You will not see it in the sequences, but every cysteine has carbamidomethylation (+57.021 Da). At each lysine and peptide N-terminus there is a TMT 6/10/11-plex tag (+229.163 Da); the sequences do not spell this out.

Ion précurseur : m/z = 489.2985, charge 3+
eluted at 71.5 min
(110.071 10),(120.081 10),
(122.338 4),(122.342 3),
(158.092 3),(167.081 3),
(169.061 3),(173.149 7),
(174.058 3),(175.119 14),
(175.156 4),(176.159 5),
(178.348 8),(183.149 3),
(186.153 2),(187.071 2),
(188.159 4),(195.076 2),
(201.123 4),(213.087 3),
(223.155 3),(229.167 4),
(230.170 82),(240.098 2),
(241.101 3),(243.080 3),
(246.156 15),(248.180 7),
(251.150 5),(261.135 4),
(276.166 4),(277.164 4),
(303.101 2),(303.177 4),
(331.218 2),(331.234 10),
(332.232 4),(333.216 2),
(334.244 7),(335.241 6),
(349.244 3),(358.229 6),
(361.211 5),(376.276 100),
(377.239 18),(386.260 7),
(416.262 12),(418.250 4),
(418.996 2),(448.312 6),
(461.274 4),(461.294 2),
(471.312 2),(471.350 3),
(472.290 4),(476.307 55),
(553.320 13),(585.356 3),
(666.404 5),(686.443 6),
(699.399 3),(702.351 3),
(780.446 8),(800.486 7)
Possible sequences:
* FVPINLHLQR - almost certain
Modifications: only the fixed ones
Molecular formula: C66[13C]4H113N18[15N]O15
Precursor error: -2.1 ppm
Cleavages seen: 8 of 9
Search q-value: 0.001
Protein match: Inositol polyphosphate 4-phosphatase type II (INPP4B, O15327)
Organism: Homo sapiens
Observed mass: 1464.874 Da
Peak annotations: 110.071 immonium H; 120.081 immonium F; 158.092 y1-NH3+; 175.119 y1+; 230.170 cleaved tag; 277.164 y4++; 303.177 y2+; 349.244 a1+; 377.239 b1+; 416.262 y3+; 448.312 a2+; 476.307 b2+; 553.320 y4+; 666.404 y5+; 686.443 b4+; 780.446 y6+; 800.486 b5+

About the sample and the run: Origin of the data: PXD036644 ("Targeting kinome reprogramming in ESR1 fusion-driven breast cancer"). Species listed for the study: Homo sapiens and Mus musculus. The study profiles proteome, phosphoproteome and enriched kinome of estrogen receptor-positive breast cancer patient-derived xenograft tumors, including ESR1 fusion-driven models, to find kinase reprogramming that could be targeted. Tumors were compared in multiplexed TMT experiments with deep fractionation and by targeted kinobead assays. Recorded for this sample: material: patient-derived xenograft tumor; clinical group: ER-positive breast cancer; fraction: 04. The proteins underwent trypsin digestion. Instrument and fragmentation method: LTQ Orbitrap, HCD.